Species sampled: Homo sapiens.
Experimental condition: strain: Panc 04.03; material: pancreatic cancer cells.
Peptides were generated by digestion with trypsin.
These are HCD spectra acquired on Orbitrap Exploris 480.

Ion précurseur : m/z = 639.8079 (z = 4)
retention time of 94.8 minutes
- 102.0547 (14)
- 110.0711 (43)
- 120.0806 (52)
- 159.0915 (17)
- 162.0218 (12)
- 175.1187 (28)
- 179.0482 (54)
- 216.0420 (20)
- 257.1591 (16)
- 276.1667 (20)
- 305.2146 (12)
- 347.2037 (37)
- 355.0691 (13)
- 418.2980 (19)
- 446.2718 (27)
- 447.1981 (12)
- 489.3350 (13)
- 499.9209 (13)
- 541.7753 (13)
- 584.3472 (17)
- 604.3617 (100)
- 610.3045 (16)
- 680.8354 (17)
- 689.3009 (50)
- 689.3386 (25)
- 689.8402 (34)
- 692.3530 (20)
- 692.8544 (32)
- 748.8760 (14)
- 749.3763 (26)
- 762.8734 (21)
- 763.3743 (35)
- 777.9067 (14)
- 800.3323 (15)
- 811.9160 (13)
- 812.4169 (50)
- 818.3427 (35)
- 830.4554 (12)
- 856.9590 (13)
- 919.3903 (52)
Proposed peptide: (+304.21)-IADPEHDHTGFLTEY(+79.97)VATR
Assignment confidence: 0.99
Molecular formula: C104[13C]7H168N27[15N]2O38P
Calculated mass: 2555.2018 Da
Mass error: +0.3 ppm
Cleavages seen: 15 of 18
Protein: Mitogen-activated protein kinase 3 (MAPK3, P27361)
Protein positions: 190-208
Measured neutral mass: 2555.202 Da
Labelled peaks:
- y1+, 175.1187
- y2+, 276.1667
- y3+, 347.2037
- y4+, 446.2718
- y5+, 689.3009
- y6+, 818.3427
- y7+, 919.3903
- b1+, 418.2980
- b2+, 489.3350
- b3+, 604.3617
- b5+, 830.4554
- b7++, 541.7753
- b8++, 610.3045
- b10++, 689.3386
- b11++, 762.8734
- y6-H2O+, 800.3323
- imm. E, 102.0547
- imm. H, 110.0711
- imm. F, 120.0806
- imm. Y(ph), 216.0420
- tag ion, 305.2146
- b10++ isotope, 689.8402
- b11++ isotope, 763.3743